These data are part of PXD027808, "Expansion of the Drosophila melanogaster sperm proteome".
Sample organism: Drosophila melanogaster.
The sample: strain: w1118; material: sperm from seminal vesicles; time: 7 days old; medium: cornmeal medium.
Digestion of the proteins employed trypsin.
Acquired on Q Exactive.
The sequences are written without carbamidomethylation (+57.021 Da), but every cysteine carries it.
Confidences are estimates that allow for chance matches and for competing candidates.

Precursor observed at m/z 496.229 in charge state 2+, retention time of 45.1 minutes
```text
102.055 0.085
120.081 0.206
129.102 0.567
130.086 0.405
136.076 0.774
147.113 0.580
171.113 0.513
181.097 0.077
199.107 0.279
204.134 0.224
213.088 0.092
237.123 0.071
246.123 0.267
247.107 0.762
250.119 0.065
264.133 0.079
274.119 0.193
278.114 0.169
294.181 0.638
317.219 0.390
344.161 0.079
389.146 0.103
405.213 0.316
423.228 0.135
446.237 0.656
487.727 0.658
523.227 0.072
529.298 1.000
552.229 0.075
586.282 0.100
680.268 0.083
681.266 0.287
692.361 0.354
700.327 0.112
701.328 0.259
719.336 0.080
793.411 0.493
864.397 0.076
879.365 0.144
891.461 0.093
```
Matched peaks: immonium E 102.055, immonium F 120.081, y1-18 129.102, y1-17 130.086, immonium Y 136.076, y1 147.113, a2 264.133, b2-18 274.119, y2 294.181, b3-17 389.146, y3-18 405.213, y3 423.228, y4 586.282, b5-18 680.268, y5 700.327
Match: QYNYEFK [0.99]
Formula: C47H62N10O14; Intensity explained: 38%; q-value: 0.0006; Organism: Drosophila melanogaster; Neutral mass: 990.443 Da
Probably mixed in: TPTYPDLGK/2 at m/z 496.26, with b2 199.107, y2 204.134, y3 317.219, y5 529.298, y6 692.361, y7 793.411